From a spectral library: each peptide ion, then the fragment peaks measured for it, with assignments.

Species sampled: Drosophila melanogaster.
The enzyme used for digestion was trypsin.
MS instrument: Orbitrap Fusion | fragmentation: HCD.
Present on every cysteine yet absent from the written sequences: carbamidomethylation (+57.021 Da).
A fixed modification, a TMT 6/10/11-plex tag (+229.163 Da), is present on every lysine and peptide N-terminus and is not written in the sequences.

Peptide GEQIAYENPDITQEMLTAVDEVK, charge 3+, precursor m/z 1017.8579
120.081, 0.13
136.076, 0.32 = Imm-Y
159.091, 0.05
175.119, 0.06
185.092, 0.09 = PD-CO internal
197.128, 0.12 = IT-H2O internal
212.103, 0.12 = NP internal
213.087, 0.45 = PD internal
215.139, 0.09 = IT internal
226.082, 0.06 = EN-H2O internal
227.963, 0.21
230.113, 0.32 = TQ internal
230.170, 0.45 = tag ion
240.098, 0.06 = EQ-H2O internal
241.082, 0.07
244.092, 0.08 = EN internal
245.077, 0.07 = DE internal
258.108, 0.20 = EQ internal
280.166, 0.06
293.113, 0.10 = YE internal
298.176, 0.08
326.171, 0.11 = PDI internal
327.130, 0.13 = NPD internal
342.129, 0.09
359.156, 0.25 = TQE internal
364.711, 0.14
376.275, 0.98 = y1
407.157, 0.05 = YEN internal
409.207, 0.17
416.234, 0.08 = b2
427.219, 0.13 = PDIT internal
475.344, 0.40 = y2
516.299, 0.06 = a3
544.292, 0.31 = b3
604.386, 0.43 = y3
629.380, 0.19 = a4
657.376, 0.65 = b4
665.313, 0.12
665.815, 0.12
684.320, 0.08 = PDITQE internal
719.414, 0.61 = y4
728.414, 1.00 = b5
780.896, 0.06
781.392, 0.09
806.423, 0.17
818.482, 0.58 = y5
863.482, 0.10 = a6
889.518, 0.44 = y6
891.475, 0.54 = b6
909.942, 0.14
990.566, 0.48 = y7
992.525, 0.13 = a7
1020.519, 0.80 = b7
1064.567, 0.06
1103.648, 0.19 = y8
1106.566, 0.10 = a8
1117.542, 0.08 = b8-NH3
1134.562, 0.98 = b8
1234.689, 0.11 = y9
1329.635, 0.06
1346.642, 0.47 = b10
1459.730, 0.18 = b11
1560.769, 0.06 = b12
1592.844, 0.05 = y12
Match confidence: 99%

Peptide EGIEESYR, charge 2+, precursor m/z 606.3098
110.071, 0.04
112.087, 0.14 = Imm-R-NH3
113.071, 0.04
115.086, 0.09
116.071, 0.21
136.076, 0.97 = Imm-Y
143.118, 0.13 = GI-CO internal
158.092, 0.34 = y1-NH3
171.113, 0.08 = GI internal
173.149, 0.05
175.119, 1.00 = y1
176.160, 0.08
187.071, 0.04
188.159, 0.12
199.071, 0.04
206.092, 0.15
223.107, 0.30 = SY-CO internal
227.964, 0.05
230.170, 0.68 = tag ion
241.081, 0.06 = EE-H2O internal
251.102, 0.11 = SY internal
258.108, 0.06
259.092, 0.08 = EE internal
300.154, 0.07 = GIE internal
310.103, 0.04
321.155, 0.28 = y2-NH3
328.114, 0.08 = EES-H2O internal
331.217, 0.24 = a1
338.182, 0.16 = y2
346.124, 0.05 = EES internal
359.212, 0.23 = b1
376.275, 0.17
388.239, 0.04 = a2
390.177, 0.03 = y6-NH3^2
408.187, 0.10 = y3-NH3
416.234, 0.32 = b2
425.214, 0.40 = y3
429.198, 0.04 = GIEE internal
501.323, 0.27 = a3
529.318, 0.47 = b3
536.245, 0.04 = y4-H2O
537.230, 0.04 = y4-NH3
554.256, 0.32 = y4
597.301, 0.06 = precursor-H2O^2
630.366, 0.15 = a4
658.360, 0.69 = b4
683.300, 0.10 = y5
759.408, 0.20 = a5
787.402, 0.57 = b5
796.382, 0.04 = y6
828.433, 0.04
846.440, 0.15 = a6
853.404, 0.49 = y7
856.426, 0.16 = b6-H2O
874.434, 0.30 = b6
964.436, 0.04
982.446, 0.16
1009.500, 0.07
1035.471, 0.04
1036.458, 0.16
1039.465, 0.09
1053.483, 0.67
1056.492, 0.29
1057.490, 0.33
Match confidence: 99%